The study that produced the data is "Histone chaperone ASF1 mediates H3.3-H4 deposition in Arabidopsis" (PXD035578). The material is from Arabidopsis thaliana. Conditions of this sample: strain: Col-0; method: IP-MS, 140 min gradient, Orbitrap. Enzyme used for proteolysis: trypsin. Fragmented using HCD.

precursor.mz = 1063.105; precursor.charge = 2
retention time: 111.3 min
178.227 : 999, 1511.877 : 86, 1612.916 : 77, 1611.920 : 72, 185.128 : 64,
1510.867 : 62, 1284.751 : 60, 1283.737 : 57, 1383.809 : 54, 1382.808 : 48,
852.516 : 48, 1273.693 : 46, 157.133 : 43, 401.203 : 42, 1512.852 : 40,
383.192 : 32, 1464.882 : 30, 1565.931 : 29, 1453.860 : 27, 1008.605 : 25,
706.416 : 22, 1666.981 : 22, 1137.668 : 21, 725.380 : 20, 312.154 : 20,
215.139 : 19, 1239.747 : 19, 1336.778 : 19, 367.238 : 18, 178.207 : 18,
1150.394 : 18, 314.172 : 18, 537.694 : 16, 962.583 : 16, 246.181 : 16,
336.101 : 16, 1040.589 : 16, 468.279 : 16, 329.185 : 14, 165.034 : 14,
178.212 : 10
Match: ALESLTGAVFQRPPLIS[Formyl]AVK
Match confidence: 0.80
Alternative assignments: none
Measured neutral mass: 2124.195 Da
Interpreted peaks:
y14 iso1 1511.877
y15 iso1 1612.916
y15 1611.920
b2 185.128
y14 1510.867
y11 iso1 1284.751
y11 1283.737
y12 iso1 1383.809
y12 1382.808
y8 852.516
b12 1273.693
a2 157.133
b4 401.203
b4-H2O 383.192
y13 1453.860
y9 1008.605
b8-H2O 725.380
b3 314.172
y2 246.181